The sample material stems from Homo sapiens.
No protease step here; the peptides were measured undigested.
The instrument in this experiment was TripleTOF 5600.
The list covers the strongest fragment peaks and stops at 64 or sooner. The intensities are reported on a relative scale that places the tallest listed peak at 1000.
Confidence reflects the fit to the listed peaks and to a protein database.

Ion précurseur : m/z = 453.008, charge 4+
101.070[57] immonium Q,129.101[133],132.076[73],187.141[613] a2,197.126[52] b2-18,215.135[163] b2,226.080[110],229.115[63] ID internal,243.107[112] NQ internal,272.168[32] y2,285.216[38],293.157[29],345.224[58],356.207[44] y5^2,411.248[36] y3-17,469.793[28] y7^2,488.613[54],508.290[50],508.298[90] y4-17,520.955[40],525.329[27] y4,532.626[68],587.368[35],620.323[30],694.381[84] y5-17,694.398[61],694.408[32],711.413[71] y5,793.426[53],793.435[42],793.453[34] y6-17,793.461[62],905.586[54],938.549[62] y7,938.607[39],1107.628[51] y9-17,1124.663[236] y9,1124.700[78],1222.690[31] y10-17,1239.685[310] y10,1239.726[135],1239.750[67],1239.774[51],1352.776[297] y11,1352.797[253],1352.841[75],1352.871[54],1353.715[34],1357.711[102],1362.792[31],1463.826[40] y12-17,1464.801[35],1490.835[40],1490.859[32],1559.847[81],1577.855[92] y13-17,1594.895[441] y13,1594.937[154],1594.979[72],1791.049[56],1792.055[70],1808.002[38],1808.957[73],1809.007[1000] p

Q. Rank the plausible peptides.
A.
- TLNQIDSVKVWPRRP [99%]